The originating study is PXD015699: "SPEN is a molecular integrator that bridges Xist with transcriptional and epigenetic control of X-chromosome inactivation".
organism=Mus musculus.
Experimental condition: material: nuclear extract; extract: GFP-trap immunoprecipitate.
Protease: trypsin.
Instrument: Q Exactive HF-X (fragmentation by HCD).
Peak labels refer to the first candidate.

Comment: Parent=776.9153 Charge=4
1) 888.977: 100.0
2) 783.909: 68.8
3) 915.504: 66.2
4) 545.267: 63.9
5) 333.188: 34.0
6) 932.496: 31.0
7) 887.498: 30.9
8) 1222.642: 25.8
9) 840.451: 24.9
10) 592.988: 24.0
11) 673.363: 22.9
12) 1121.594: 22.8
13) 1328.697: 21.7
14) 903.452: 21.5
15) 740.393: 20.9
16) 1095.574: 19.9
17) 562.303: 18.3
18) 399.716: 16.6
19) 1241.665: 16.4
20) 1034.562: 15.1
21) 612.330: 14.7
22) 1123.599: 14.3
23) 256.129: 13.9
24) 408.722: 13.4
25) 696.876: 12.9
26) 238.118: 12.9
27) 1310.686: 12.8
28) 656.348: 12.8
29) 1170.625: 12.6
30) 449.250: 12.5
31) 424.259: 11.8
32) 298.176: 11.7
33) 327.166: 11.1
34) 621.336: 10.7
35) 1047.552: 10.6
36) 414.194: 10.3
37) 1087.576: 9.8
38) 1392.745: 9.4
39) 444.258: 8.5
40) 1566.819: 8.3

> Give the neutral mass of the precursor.
A neutral mass of 3103.632 Da follows from (m/z − 1.00728) × 4.

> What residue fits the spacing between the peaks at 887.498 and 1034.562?
The gap amounts to 147.064; the matching residue is phenylalanine (F) at residue mass 147.068.

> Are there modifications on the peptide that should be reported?
Yes, list cyclisation to pyroglutamate on the N-terminus.

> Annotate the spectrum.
{"333.19": "y3", "545.27": "y5", "673.36": "y6", "887.50": "y8", "1034.56": "y9", "1121.59": "y10", "1222.64": "y11", "1392.75": "y13", "696.88": "y13^2", "740.39": "y14^2", "1566.82": "y15", "783.91": "y15^2", "840.45": "y16^2", "888.98": "y17^2", "592.99": "y17^3", "932.50": "y18^2", "1095.57": "y22^2", "424.26": "b4", "408.72": "b8^2", "915.50": "b9", "1170.63": "b12", "1241.67": "b13", "621.34": "b13^2", "1328.70": "b14", "399.72": "b8-18^2", "449.25": "b9-18^2", "612.33": "b13-18^2", "1310.69": "b14-18", "238.12": "int(PSA-18)", "256.13": "int(PSA)", "298.18": "int(SPL)", "327.17": "int(PSAA)"}

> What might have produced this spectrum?
(pyro)-QAKLPHASVPSAASPLSSGLTSFTLKPDGTR [0.99]